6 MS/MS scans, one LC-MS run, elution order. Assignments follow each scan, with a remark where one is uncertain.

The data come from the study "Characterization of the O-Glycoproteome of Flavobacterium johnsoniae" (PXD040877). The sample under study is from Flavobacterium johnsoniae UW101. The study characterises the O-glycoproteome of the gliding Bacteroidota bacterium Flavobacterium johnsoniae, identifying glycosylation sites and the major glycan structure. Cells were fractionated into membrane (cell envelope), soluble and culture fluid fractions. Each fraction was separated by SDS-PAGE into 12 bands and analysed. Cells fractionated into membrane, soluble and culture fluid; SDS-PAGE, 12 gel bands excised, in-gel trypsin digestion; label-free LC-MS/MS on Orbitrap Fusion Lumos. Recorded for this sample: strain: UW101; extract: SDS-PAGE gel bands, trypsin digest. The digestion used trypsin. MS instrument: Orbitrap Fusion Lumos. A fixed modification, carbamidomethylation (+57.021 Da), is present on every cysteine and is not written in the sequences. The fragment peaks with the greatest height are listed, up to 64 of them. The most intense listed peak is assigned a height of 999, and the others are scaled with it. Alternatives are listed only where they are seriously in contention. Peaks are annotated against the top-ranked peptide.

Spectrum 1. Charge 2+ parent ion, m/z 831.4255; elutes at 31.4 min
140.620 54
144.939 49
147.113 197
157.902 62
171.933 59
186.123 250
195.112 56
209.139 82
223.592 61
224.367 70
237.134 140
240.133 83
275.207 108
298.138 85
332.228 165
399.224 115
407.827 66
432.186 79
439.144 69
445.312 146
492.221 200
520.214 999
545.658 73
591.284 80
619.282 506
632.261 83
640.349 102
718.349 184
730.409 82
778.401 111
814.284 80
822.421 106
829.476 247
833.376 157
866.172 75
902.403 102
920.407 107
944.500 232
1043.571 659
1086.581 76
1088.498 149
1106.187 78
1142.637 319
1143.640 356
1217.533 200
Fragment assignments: {"y(1) +K": 147.11, "y(2) +K": 275.21, "y(3) +G": 332.23, "y(4) +I": 445.31, "y(8)": 829.48, "y(9) +D": 944.50, "y(10) +V": 1043.57, "y(11) +V": 1142.64, "y(12)^2 +H": 640.35, "b(5)": 520.21, "b(6) +V": 619.28, "b(7) +V": 718.35, "b(8) +D": 833.38, "b(9) +S": 920.41, "b(11) +PA": 1088.50, "b(12) +E": 1217.53, "b(9)-H2O": 902.40, "a(5)": 492.22, "a(6)": 591.28, "precursor-H2O^2": 822.42, "int(GK)": 186.12, "int(HV-CO)": 209.14, "int(HV)": 237.13, "int(PAE)": 298.14, "y(11) M+1": 1143.64}
Rank 1: DN[Ammonia-loss]GIHVVDSPAEIGKK - more likely than not
Measured neutral mass: 1660.836 Da

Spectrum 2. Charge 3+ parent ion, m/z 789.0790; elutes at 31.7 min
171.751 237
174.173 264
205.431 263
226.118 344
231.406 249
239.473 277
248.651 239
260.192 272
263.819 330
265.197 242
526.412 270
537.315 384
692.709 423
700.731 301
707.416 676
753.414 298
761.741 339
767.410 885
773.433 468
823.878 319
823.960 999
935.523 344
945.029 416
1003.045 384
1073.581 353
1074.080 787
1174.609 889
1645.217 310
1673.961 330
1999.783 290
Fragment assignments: {"y(5)": 537.32, "y(7) +GI": 707.42, "y(9) +LD": 935.52, "y(14)^2": 773.43, "y(15)^2 +T": 823.96, "y(17)^2 +NK": 945.03, "y(20)^2 +AAD": 1073.58, "b(3)-CH4SO": 226.12, "precursor-CH4SO^3": 767.41, "y(20)^2 M+1": 1074.08}
Rank 1: AM[Oxidation]AADNKTIGRFHLDGIPPAPR as its M+1 isotope - highly likely
Elemental formula: C103H166N32O30S | Calculated mass: 2363.2168 Da | Share of listed intensity explained: 46% | Bonds covered: 7 of 21 | Protein's organism: Flavobacterium johnsoniae | Measured neutral mass: 2364.215 Da (M+1 peak)

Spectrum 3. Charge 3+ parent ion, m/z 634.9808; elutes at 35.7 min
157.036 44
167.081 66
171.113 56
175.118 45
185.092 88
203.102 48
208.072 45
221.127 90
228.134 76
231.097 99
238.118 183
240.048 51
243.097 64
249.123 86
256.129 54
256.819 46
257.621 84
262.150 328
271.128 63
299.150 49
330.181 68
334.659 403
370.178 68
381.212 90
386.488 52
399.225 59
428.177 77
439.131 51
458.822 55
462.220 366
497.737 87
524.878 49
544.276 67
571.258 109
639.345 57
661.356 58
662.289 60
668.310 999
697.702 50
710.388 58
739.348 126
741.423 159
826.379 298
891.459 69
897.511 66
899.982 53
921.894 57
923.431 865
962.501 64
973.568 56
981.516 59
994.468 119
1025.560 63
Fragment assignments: {"y(1) +R": 175.12, "y(2) +S": 262.15, "y(4)^2 +HD": 257.62, "y(5) +G": 571.26, "y(6) +P": 668.31, "y(6)^2": 334.66, "y(7) +A": 739.35, "y(7)^2": 370.18, "y(8) +S": 826.38, "y(9) +P": 923.43, "y(9)^2": 462.22, "y(10) +A": 994.47, "y(10)^2": 497.74, "b(2) +[Acetyl]-ID": 271.13, "b(3) +K": 399.23, "b(5) +YV": 661.36, "b(3)-H2O": 381.21, "b(4)-H2O": 544.28, "b(7)-H2O": 891.46, "b(8)-H2O": 962.50, "int(PS-H2O)": 167.08, "int(PS)": 185.09, "int(TF-CO)": 221.13, "int(APS-H2O)": 238.12, "int(TF)": 249.12, "int(APS)": 256.13}
Rank 1: [Acetyl]-IDKYVTFAPSAPGHDSR - highly likely
Elemental formula: C85H127N23O27 | Calculated mass: 1901.9272 Da | Share of listed intensity explained: 75% | Bonds covered: 12 of 16 | Protein's organism: Flavobacterium johnsoniae | Measured neutral mass: 1901.921 Da

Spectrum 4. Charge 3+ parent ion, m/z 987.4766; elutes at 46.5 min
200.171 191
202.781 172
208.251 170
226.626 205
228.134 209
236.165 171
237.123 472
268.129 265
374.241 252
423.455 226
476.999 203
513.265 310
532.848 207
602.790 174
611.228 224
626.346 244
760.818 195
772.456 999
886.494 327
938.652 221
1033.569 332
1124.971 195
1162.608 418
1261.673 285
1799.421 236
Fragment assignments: {"y(3) +NLK": 374.24, "y(7)": 772.46, "y(8) +N": 886.49, "y(9) +F": 1033.57, "y(10) +E": 1162.61, "y(11) +V": 1261.67, "a(2)": 237.12, "int(IN)": 228.13, "int(PSTIN)": 513.27, "int(PSTINL)": 626.35}
Rank 1: YTDENNKSM[Oxidation]N[Deamidated]ISTALVEFNPSTINLK - less likely; or YTDEN[Deamidated]NKSM[Oxidation]NISTALVEFNPSTINLK - less likely; or YTDENN[Deamidated]KSM[Oxidation]NISTALVEFNPSTINLK - less likely
Measured neutral mass: 2959.408 Da

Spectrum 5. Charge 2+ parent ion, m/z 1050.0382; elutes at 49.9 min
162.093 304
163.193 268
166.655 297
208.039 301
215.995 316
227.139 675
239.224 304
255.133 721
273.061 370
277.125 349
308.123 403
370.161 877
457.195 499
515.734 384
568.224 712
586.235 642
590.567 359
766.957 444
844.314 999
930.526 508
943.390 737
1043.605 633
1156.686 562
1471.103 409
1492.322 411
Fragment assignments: {"y(8)": 930.53, "y(9) +L": 1043.61, "y(10) +I": 1156.69, "b(2) +[Delta:H(2)C(2)]-VE": 255.13, "b(3) +D": 370.16, "b(4) +S": 457.20, "b(5) +E": 586.24, "b(7) +EE": 844.31, "b(8) +V": 943.39, "b(5)-H2O": 568.22, "a(2)": 227.14}
Rank 1: [Delta:H(2)C(2)]-VEDSEEEVILLDAIENKK - about even
Measured neutral mass: 2098.062 Da

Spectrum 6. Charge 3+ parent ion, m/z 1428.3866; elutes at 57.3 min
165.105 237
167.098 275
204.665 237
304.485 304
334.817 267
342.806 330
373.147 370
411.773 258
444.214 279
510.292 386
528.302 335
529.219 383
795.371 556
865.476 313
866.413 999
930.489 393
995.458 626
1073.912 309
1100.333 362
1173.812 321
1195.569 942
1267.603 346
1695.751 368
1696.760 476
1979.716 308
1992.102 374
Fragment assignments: {"y(6)": 795.37, "y(7) +A": 866.41, "y(8) +E": 995.46, "y(10) +SL": 1195.57, "y(15)": 1695.75, "b(5)": 528.30, "b(5)-H2O": 510.29, "y(15) M+1": 1696.76}
Rank 1: LATEILSNTKNNYLQGLASLTDLLDAENASLEAQNNYTR as its M+1 isotope - about even
Measured neutral mass: 4282.138 Da (M+1 peak)